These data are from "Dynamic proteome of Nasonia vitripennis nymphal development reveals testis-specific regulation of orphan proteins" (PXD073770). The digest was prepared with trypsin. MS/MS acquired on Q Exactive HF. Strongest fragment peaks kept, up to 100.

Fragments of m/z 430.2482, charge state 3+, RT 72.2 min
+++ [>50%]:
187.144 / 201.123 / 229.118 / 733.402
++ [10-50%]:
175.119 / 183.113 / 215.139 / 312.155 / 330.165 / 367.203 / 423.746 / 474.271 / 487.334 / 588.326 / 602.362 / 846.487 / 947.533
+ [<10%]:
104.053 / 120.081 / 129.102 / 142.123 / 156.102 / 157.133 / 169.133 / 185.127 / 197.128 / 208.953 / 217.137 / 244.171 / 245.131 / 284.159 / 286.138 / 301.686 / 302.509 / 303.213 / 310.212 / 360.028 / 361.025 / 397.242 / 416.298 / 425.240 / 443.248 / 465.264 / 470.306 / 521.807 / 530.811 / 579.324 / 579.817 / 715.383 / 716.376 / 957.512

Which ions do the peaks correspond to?
imm M = 104.053 | internal-AL-28 = 157.133 | y1 = 175.119 | internal-AL = 185.127 | internal-IT-28 = 187.144 | internal-IT-18 = 197.128 | a2 = 201.123 | internal-IT = 215.139 | internal-IM-28 = 217.137 | b2 = 229.118 | y4(2+) = 244.171 | internal-IM = 245.131 | y5(2+) = 301.686 | y2 = 303.213 | internal-DIT-18 = 312.155 | internal-DIT = 330.165 | y6(2+) = 367.203 | y3 = 416.298 | y7(2+) = 423.746 | b4-18 = 425.240 | b4 = 443.248 | y8-18(2+) = 465.264 | y4-17 = 470.306 | y8(2+) = 474.271 | y4 = 487.334 | y9-18(2+) = 521.807 | y9(2+) = 530.811 | y10-18(2+) = 579.324 | y10-17(2+) = 579.817 | y10(2+) = 588.326 | y5 = 602.362 | y6-17 = 716.376 | y6 = 733.402 | y7 = 846.487 | y8 = 947.533

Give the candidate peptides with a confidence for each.
IDITIMDALKR
Estimated confidence: high, 99%